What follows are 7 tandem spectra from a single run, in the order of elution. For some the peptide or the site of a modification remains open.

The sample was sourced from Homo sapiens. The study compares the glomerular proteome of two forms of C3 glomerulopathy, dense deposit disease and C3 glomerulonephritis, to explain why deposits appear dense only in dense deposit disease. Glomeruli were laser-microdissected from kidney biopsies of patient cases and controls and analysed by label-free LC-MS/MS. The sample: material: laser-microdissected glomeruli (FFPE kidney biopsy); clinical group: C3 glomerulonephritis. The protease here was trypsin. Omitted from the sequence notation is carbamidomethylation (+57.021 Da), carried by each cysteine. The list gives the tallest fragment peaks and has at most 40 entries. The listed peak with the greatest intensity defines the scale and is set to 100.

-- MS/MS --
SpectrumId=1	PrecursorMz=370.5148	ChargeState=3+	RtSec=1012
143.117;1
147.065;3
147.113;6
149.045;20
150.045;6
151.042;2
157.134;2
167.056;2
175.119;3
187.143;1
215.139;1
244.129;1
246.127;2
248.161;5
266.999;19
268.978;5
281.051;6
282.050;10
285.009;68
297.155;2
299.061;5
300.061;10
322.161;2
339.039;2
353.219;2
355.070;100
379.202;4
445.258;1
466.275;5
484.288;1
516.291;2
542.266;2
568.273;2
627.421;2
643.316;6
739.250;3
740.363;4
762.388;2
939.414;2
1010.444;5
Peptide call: KDVD[Dehydrated]GAYMTK
Confidence: very weak, 35%
What each peak is: y(1) 147.113, b(2) 244.129, y(2) 248.161, y(3) 379.202, y(4) 542.266, b(6) 568.273

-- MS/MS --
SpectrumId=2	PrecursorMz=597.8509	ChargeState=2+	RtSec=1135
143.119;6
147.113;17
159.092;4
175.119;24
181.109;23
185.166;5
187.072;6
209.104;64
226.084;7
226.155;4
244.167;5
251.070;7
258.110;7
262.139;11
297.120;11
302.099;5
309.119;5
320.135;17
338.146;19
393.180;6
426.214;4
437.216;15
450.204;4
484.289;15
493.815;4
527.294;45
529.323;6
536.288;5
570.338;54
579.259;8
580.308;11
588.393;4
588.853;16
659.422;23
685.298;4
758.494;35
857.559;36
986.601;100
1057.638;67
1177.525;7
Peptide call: HAEVVASIK[Methyl]AR
Confidence: strong, 85%
Elemental formula: C52H91N17O15
Backbone bonds with an ion: 6 of 10
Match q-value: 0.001
Taxon: Homo sapiens
What each peak is: y(1) 175.119, a(2) 181.109, b(2) 209.104, b(3)-H2O 320.135, b(3) 338.146, b(4) 437.216, y(10)^2+ 529.323, b(5) 536.288, precursor-H2O^2+ 588.853, y(6) 659.422, y(7) 758.494, y(8) 857.559, y(9) 986.601, y(10) 1057.638

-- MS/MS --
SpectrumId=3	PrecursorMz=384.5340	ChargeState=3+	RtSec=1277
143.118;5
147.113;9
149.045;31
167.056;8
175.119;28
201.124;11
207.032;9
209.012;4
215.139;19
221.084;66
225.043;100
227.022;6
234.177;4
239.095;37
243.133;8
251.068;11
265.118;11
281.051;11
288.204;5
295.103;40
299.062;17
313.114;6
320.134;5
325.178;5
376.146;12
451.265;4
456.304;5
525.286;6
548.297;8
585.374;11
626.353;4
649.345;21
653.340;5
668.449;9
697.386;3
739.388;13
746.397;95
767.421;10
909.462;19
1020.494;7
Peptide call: LEYPTCAK[Methyl]R
Confidence: strong, 90%
Elemental formula: C50H82N14O15S
Backbone bonds with an ion: 5 of 8
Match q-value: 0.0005
What each peak is: y(1) 175.119, a(2) 215.139, b(2) 243.133, y(5)^2+ 325.178, y(4) 548.297, y(5) 649.345, y(6) 746.397, y(7) 909.462, y(8)-H2O 1020.494

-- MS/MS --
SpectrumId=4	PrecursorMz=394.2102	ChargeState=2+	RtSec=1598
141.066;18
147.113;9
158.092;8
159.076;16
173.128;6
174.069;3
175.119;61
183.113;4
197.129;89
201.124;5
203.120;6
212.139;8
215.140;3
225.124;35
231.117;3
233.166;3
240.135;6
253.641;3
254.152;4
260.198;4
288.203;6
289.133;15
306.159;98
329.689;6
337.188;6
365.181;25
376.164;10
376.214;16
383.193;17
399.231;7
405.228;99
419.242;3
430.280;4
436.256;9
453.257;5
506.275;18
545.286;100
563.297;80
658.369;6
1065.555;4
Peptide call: not identified

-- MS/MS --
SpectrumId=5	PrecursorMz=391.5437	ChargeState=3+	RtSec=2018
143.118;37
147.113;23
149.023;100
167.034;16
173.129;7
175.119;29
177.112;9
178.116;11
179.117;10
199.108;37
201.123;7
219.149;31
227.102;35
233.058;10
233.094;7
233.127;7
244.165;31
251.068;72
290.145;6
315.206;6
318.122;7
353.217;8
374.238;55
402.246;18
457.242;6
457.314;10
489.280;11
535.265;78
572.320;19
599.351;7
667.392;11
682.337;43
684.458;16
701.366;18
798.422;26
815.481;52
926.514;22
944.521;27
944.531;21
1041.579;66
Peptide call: none found

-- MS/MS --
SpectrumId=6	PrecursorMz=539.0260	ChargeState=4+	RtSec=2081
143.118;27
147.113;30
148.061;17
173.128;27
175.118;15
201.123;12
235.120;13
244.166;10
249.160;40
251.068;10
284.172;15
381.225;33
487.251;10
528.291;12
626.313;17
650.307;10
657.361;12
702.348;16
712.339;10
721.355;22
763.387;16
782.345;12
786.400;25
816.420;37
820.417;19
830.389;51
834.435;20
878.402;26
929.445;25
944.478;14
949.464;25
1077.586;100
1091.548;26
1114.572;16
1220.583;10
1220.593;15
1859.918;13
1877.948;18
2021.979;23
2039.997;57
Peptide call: LYAK[Methyl]TGDAVEFQCKFPHK
Confidence: moderate, 75%
Runners-up: LYAKTGD[Methyl]AVEFQCKFPHK, very weak, 10%
Same sequence; the site is what is uncertain.
What each peak is (best match): y(1) 147.113, int PH 235.120, int K[Methyl]T 244.166, a(2) 249.160, y(2) 284.172, y(3) 381.225, y(4) 528.291, y(16)^3+ 626.313, y(6) 816.420, b(8) 834.435, y(7) 944.478, y(8) 1091.548, y(9) 1220.583, y(16)-NH3 1859.918, y(17)-H2O 2021.979, y(17) 2039.997

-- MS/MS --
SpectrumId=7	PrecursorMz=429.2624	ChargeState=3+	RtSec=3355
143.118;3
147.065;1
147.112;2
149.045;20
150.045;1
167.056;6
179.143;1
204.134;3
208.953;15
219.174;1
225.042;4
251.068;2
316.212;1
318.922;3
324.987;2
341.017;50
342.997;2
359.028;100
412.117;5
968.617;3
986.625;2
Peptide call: EGLELLK[Methyl]TAIGK
Confidence: very weak, 35%
What each peak is: y(1) 147.112, y(2) 204.134, y(6)^2+ 316.212, y(9)-H2O 968.617, y(9) 986.625